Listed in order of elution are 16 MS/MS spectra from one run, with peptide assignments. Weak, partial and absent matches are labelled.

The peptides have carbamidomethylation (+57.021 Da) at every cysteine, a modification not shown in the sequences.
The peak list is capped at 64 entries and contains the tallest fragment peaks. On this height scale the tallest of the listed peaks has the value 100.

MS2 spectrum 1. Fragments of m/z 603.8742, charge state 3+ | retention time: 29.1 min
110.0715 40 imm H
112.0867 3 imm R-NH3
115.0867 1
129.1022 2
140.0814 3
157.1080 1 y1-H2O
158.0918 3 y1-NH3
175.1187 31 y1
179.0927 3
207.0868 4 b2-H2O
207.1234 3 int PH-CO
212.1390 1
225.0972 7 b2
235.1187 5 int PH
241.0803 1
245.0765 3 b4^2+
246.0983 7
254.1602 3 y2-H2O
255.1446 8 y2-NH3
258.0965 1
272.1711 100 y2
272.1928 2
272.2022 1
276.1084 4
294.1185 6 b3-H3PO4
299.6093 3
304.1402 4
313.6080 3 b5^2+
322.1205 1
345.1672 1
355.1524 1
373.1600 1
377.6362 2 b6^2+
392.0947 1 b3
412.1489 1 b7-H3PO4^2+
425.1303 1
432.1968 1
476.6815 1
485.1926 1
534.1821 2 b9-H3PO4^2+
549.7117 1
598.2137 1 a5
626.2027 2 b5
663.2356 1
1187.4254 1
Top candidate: HSS[Phospho]PHQS[Phospho]EDEEDPR
Reliability: probable, 95%
Mods: phosphorylation on S3 and phosphorylation on S7 | Elemental formula: C65H98N22O35P2 | Bond coverage: 7 of 13 | Measured neutral mass: 1808.601 Da

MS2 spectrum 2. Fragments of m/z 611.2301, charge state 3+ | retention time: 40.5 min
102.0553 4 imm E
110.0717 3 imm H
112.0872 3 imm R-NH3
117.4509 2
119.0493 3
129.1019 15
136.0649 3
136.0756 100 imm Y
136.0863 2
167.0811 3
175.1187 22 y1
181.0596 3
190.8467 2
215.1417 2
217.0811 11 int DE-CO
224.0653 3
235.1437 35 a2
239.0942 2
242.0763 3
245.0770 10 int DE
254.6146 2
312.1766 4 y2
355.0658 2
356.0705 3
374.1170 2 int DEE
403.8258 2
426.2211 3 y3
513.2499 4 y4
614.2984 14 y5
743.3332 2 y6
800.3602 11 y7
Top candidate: YVDEENS[Phospho]DGETSNHR
Reliability: probable, 90%
Alternative assignments: Y[Phospho]VDEENSDGETSNHR (unlikely, 10%)
Same sequence; the site is what is uncertain.
Mods: phosphorylation on S7 | Elemental formula: C69H103N22O35P | Bond coverage: 7 of 14 | Measured neutral mass: 1830.668 Da

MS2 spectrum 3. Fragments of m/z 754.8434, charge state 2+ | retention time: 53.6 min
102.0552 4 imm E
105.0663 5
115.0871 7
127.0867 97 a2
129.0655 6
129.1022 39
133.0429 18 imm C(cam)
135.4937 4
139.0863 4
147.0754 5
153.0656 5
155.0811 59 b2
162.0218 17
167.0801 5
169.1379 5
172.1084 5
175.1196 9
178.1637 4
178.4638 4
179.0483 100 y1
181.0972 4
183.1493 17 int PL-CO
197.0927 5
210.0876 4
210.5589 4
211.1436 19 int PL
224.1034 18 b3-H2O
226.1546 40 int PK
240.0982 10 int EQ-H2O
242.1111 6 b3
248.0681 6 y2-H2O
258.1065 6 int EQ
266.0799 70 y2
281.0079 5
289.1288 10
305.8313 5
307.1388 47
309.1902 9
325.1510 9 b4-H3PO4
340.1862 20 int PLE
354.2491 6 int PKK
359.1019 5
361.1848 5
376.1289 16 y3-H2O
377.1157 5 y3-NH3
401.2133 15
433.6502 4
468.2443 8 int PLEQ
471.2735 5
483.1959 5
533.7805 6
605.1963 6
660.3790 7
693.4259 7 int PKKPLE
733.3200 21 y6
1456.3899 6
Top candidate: GPST[Phospho]PKKPLEQSC
Reliability: probable, 90%
Alternative assignments: GPS[Phospho]TPKKPLEQSC (unlikely, 10%)
Same sequence; the site is what is uncertain.
Mods: phosphorylation on T4 | Elemental formula: C60H102N17O24PS | Bond coverage: 5 of 12 | Measured neutral mass: 1507.672 Da

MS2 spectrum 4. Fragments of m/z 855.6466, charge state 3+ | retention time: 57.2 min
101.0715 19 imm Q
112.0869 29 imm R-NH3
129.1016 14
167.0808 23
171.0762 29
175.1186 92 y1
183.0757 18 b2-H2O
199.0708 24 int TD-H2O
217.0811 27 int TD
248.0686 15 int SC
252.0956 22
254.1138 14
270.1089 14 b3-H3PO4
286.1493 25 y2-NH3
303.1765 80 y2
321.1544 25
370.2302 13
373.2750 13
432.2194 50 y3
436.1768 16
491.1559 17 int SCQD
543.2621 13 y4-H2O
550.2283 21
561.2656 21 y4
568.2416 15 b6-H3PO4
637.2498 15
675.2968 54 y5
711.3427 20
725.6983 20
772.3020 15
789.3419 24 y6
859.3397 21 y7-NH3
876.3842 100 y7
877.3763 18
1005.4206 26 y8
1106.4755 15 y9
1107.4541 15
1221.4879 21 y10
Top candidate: EAS[Phospho]PSNSCQDSTDTESNNEEQR
Reliability: likely, 65%
Alternative assignments: EASPSNS[Phospho]CQDSTDTESNNEEQR (unlikely, 10%); EASPS[Phospho]NSCQDSTDTESNNEEQR (unlikely, 10%); EASPSNSCQDS[Phospho]TDTESNNEEQR (unlikely, 10%)
Same sequence; the site is what is uncertain.
Measured neutral mass: 2563.918 Da

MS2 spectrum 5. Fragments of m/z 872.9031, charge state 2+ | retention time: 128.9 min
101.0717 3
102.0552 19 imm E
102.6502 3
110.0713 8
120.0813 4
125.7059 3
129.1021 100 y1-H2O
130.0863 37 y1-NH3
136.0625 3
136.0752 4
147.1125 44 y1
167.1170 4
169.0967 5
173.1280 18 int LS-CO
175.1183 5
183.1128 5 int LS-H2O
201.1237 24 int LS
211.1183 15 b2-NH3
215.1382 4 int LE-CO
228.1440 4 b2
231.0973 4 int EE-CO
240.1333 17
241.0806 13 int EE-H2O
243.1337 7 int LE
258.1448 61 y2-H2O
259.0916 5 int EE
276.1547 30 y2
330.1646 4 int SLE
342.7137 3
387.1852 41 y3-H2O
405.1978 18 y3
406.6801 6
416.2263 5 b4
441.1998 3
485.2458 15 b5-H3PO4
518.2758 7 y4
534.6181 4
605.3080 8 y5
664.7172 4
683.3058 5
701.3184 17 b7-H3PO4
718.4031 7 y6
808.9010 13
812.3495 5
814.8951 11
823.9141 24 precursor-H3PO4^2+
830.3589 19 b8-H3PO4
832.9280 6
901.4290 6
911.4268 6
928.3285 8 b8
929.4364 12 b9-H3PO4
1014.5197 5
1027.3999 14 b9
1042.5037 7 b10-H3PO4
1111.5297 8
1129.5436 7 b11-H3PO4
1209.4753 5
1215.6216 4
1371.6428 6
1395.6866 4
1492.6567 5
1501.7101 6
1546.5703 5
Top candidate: ARTSS[Phospho]TDEVLSLEEK
Reliability: likely, 75%
Alternative assignments: ARTSST[Phospho]DEVLSLEEK (unlikely, 20%)
Same sequence; the site is what is uncertain.
Measured neutral mass: 1743.792 Da

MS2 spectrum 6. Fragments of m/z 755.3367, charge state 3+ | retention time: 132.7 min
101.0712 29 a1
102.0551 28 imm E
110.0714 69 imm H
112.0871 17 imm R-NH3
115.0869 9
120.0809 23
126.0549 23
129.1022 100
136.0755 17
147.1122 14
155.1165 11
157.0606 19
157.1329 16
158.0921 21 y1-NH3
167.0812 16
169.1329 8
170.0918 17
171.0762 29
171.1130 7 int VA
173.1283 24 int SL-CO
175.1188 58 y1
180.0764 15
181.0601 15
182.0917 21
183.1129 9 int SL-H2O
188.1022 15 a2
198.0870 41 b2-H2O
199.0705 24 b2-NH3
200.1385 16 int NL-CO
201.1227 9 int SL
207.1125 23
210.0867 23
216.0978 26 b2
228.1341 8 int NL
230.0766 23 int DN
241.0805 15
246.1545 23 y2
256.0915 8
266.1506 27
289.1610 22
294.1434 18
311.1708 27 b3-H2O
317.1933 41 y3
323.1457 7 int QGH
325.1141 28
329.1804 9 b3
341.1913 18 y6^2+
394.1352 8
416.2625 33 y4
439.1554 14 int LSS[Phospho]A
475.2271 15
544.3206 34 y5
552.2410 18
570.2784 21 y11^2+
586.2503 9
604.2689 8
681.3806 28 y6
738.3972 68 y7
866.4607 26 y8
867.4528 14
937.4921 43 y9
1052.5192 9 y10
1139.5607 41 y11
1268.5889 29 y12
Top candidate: QSLSS[Phospho]ADNLESDAQGHQVAAR
Reliability: likely, 65%
Alternative assignments: QSLS[Phospho]SADNLESDAQGHQVAAR (unlikely, 30%)
Same sequence; the site is what is uncertain.
Measured neutral mass: 2262.988 Da

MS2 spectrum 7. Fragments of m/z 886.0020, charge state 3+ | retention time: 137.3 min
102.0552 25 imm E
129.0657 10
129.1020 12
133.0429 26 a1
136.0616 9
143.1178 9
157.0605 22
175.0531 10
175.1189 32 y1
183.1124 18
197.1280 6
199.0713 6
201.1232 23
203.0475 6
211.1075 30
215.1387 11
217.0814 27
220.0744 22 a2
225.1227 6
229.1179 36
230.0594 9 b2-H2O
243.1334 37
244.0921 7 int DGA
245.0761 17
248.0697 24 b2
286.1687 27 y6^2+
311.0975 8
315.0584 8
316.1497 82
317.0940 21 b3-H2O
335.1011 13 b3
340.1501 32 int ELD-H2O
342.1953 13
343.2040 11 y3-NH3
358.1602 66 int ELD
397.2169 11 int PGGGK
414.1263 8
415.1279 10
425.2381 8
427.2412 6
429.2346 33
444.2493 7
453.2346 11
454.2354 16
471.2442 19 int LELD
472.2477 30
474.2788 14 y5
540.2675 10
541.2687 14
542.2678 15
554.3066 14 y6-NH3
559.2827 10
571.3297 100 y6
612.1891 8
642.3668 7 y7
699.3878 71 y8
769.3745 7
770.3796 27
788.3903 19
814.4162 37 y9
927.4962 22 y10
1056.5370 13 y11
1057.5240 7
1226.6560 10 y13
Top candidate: CSSSS[Phospho]GGGS[Phospho]SGDEDGLELDGAPGGGKR
Reliability: unlikely, 20%
Alternative assignments: CSSSSGGGS[Phospho]S[Phospho]GDEDGLELDGAPGGGKR (unlikely, 15%); CSSSS[Phospho]GGGSS[Phospho]GDEDGLELDGAPGGGKR (unlikely, 15%); CSSS[Phospho]SGGGS[Phospho]SGDEDGLELDGAPGGGKR (unlikely, 10%); another sequence or form (possible, 40%)
Same sequence; the site is what is uncertain.
Measured neutral mass: 2654.984 Da

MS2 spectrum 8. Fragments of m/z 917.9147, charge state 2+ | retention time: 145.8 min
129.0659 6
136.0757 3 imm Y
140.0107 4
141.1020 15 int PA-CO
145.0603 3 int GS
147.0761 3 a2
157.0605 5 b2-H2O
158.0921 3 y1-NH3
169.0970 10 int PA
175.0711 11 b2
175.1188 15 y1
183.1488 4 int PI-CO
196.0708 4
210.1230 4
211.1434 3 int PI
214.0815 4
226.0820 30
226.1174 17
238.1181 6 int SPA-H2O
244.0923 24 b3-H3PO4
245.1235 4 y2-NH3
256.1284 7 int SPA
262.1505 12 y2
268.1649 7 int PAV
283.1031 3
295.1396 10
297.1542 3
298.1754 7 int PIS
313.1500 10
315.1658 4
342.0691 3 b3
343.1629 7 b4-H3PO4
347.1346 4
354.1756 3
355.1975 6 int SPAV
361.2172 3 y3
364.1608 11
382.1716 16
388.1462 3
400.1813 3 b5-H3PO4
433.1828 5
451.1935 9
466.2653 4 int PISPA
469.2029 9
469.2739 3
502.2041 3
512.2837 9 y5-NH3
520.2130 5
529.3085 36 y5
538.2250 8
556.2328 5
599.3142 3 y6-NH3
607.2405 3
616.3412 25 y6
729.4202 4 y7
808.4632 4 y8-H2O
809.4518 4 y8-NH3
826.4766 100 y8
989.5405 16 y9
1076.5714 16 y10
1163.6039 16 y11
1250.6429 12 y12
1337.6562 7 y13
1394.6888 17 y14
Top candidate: SSS[Phospho]VGSSSSYPISPAVSR
Reliability: likely, 80%
Alternative assignments: SS[Phospho]SVGSSSSYPISPAVSR (unlikely, 10%)
Same sequence; the site is what is uncertain.
Measured neutral mass: 1833.815 Da

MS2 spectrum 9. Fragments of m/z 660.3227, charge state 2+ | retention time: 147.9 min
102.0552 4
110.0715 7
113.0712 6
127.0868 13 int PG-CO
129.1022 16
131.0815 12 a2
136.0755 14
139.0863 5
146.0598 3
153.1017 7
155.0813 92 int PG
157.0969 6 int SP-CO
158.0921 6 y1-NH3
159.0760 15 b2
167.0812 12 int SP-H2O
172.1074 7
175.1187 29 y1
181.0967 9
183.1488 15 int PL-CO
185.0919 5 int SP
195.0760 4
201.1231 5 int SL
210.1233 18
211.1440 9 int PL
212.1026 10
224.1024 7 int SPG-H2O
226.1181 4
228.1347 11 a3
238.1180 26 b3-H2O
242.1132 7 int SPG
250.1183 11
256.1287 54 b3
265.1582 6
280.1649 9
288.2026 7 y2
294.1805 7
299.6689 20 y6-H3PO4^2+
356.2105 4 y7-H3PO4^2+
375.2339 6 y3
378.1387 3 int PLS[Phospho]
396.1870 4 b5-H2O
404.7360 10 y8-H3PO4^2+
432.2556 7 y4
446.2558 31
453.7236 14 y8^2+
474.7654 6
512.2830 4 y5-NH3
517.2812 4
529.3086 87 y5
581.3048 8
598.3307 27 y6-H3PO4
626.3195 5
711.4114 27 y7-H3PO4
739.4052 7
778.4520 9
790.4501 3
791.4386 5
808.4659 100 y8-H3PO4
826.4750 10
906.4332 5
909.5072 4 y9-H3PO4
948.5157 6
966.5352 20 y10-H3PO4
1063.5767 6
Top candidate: ASPGTPLS[Phospho]PGSLR
Reliability: confident, 99%
Mods: phosphorylation on S8 | Elemental formula: C53H91N16O21P | Bond coverage: 8 of 12 | Measured neutral mass: 1318.631 Da

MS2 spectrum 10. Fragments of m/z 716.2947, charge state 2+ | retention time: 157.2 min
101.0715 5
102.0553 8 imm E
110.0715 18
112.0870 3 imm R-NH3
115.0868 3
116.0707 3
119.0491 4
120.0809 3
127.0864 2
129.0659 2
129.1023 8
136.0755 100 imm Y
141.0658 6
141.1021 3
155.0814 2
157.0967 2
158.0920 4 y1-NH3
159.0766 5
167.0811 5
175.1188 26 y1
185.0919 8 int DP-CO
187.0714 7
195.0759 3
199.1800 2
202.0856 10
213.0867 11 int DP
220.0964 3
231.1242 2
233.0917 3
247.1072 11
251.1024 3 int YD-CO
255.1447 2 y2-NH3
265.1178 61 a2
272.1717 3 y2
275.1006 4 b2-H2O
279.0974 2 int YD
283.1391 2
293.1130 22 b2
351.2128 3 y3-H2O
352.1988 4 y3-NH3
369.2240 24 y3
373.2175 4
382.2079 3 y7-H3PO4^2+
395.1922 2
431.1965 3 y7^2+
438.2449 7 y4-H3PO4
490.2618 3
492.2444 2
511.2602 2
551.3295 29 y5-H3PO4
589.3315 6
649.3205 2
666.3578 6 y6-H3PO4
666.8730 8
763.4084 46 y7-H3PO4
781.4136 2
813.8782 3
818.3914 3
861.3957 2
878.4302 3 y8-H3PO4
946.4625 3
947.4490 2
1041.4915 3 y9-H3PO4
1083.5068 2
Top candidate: YEYDPDIS[Phospho]PPR
Reliability: confident, 98%
Mods: phosphorylation on S8 | Elemental formula: C61H87N14O24P | Bond coverage: 5 of 10 | Measured neutral mass: 1430.575 Da

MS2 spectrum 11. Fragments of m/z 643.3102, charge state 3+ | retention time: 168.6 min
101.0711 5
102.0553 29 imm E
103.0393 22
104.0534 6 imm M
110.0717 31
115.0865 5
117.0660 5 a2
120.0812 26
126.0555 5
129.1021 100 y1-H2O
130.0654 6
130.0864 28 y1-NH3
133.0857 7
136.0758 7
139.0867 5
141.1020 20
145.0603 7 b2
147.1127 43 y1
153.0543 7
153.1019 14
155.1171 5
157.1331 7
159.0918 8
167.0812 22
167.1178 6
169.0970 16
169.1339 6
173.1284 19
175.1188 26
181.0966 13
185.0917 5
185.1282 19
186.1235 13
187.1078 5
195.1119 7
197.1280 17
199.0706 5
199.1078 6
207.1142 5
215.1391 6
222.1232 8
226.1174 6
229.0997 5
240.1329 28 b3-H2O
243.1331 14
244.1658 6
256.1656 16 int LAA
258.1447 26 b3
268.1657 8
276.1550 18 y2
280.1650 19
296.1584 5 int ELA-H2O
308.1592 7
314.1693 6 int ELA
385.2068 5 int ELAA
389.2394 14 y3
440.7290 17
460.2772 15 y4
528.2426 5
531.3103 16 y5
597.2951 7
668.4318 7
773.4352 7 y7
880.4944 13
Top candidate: GSLGKDTTS[Phospho]PMELAALEK
Reliability: likely, 70%
Alternative assignments: GSLGKDTT[Phospho]SPMELAALEK (unlikely, 10%); GS[Phospho]LGKDTTSPMELAALEK (unlikely, 5%); another sequence or form (unlikely, 15%)
Same sequence; the site is what is uncertain.
Measured neutral mass: 1926.909 Da

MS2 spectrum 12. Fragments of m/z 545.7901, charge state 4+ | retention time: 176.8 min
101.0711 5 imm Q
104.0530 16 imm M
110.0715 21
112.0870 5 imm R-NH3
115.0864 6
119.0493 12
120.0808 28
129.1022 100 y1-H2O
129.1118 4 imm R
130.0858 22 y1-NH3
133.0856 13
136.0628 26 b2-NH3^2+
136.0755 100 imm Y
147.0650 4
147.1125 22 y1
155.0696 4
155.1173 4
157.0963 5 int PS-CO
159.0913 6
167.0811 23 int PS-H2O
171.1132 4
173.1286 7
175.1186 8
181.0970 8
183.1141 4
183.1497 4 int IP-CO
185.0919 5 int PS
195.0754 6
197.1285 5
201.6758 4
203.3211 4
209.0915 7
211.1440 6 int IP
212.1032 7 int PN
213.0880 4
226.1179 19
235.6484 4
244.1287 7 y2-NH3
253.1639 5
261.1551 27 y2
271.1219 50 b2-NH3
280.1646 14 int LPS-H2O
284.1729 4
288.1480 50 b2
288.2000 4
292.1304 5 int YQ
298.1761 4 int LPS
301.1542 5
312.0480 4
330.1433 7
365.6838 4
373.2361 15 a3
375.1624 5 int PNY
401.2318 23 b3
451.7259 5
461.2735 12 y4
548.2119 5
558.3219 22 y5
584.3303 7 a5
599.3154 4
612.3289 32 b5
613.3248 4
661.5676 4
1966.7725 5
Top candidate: MRIPNYQLS[Phospho]PTKLPSINK
Reliability: likely, 70%
Alternative assignments: MRIPNY[Phospho]QLSPTKLPSINK (unlikely, 10%); MRIPNYQLSPT[Phospho]KLPSINK (unlikely, 5%)
Same sequence; the site is what is uncertain.
Measured neutral mass: 2179.131 Da

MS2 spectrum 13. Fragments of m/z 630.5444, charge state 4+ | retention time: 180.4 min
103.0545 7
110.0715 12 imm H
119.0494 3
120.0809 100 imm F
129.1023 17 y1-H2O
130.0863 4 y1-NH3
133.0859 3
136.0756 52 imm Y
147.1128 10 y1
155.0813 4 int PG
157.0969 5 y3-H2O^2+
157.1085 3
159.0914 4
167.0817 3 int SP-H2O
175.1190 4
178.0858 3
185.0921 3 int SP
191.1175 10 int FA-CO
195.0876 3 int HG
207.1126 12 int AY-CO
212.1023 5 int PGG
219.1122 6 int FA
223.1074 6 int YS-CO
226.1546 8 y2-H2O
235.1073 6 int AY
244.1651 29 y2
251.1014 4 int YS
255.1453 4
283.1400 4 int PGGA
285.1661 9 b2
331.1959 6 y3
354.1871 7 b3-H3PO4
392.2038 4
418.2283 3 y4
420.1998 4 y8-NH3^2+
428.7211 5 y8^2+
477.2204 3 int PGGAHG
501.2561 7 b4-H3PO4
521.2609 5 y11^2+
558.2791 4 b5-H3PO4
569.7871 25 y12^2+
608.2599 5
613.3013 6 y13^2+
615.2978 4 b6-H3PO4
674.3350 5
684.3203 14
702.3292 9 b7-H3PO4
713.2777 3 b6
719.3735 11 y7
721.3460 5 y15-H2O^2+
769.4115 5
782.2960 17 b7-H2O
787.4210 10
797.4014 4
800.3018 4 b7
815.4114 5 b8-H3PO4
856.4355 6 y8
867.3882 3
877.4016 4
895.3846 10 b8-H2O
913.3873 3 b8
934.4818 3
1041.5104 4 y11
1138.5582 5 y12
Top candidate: RQS[Phospho]FGGSLFAYSPGGAHGMLSSPK
Reliability: confident, 99%
Mods: phosphorylation on S3 | Elemental formula: C108H164N31O35PS | Bond coverage: 13 of 23 | Measured neutral mass: 2518.148 Da

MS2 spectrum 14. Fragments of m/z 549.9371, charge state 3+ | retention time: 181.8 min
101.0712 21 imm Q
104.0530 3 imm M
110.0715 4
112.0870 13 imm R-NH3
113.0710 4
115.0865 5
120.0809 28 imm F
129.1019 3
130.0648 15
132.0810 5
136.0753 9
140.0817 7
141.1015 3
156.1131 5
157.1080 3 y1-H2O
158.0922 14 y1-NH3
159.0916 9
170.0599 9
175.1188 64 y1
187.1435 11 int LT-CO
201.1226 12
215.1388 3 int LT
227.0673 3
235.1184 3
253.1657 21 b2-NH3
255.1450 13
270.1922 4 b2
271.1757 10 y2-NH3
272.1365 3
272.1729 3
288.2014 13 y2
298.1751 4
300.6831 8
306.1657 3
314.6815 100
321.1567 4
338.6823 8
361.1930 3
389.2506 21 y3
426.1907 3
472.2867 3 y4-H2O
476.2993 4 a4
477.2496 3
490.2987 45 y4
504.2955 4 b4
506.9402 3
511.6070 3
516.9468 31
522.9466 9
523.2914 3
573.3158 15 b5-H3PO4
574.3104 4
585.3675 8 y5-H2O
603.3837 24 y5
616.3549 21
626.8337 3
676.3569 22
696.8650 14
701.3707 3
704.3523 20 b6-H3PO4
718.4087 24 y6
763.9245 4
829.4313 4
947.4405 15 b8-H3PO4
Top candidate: LRSFS[Phospho]MQDLTTIR
Reliability: probable, 95%
Mods: phosphorylation on S5 | Elemental formula: C67H115N20O24PS | Bond coverage: 8 of 12 | Measured neutral mass: 1646.789 Da

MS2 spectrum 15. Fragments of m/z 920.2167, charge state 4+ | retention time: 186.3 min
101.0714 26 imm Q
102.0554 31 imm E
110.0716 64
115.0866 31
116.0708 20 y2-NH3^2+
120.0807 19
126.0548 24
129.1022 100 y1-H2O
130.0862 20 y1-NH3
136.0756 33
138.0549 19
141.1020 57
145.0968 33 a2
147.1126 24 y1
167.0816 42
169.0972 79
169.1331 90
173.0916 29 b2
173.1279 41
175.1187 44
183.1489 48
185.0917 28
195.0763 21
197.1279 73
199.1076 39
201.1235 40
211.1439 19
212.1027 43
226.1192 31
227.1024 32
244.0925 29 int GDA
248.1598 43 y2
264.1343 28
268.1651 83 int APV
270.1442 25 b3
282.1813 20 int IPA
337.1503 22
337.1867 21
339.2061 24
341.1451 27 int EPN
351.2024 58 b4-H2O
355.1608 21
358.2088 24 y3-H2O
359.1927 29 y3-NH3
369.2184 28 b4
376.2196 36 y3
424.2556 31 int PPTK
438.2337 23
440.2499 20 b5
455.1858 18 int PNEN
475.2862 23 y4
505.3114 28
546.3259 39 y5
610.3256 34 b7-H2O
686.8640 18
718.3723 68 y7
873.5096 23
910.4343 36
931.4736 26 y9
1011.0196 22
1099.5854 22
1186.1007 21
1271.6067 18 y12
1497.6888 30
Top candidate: TAPVASTPSSTPIPALS[Phospho]PPTKVPEPNENVGDAVQTK
Reliability: unlikely, 30%
Alternative assignments: TAPVAST[Phospho]PSSTPIPALSPPTKVPEPNENVGDAVQTK (unlikely, 25%); TAPVASTPSST[Phospho]PIPALSPPTKVPEPNENVGDAVQTK (unlikely, 20%); TAPVASTPSS[Phospho]TPIPALSPPTKVPEPNENVGDAVQTK (unlikely, 10%); another sequence or form (unlikely, 15%)
Same sequence; the site is what is uncertain.
Measured neutral mass: 3676.838 Da

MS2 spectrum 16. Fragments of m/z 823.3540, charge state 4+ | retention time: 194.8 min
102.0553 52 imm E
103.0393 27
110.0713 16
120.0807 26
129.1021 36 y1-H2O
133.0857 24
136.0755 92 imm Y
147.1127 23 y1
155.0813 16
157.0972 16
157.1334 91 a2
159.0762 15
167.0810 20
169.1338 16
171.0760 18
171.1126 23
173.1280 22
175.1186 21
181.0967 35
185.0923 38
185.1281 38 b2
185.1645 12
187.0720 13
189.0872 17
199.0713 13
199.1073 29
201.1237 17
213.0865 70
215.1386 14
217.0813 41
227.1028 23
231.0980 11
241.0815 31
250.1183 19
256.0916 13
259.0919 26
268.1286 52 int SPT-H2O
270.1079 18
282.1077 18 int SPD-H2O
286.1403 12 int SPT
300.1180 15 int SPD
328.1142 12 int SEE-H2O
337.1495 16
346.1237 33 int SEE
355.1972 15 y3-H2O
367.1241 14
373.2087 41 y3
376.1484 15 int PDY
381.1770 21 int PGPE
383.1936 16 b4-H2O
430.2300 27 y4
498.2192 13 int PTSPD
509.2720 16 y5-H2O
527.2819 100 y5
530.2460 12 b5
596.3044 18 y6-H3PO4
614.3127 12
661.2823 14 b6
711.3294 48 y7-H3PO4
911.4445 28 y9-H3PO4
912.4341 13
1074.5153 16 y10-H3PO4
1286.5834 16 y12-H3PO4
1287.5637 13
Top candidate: ALSEEMADTLEEGSASPTSPDYSLDS[Phospho]PGPEK
Reliability: probable, 85%
Alternative assignments: another sequence or form (unlikely, 15%)
Mods: phosphorylation on S26 | Elemental formula: C134H209N32O60PS | Bond coverage: 7 of 30 | Measured neutral mass: 3289.387 Da

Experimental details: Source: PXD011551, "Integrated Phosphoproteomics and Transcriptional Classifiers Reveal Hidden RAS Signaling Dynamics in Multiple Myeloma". The sample analysed here came from Homo sapiens. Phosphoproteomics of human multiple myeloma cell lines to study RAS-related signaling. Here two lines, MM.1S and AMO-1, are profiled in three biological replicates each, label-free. Conditions of this sample: health: multiple myeloma; strain: MM.1S; extract: phosphopeptide enrichment (Fe3+-IMAC). The protease here was trypsin. Which instrument and fragmentation? Q Exactive Plus and HCD.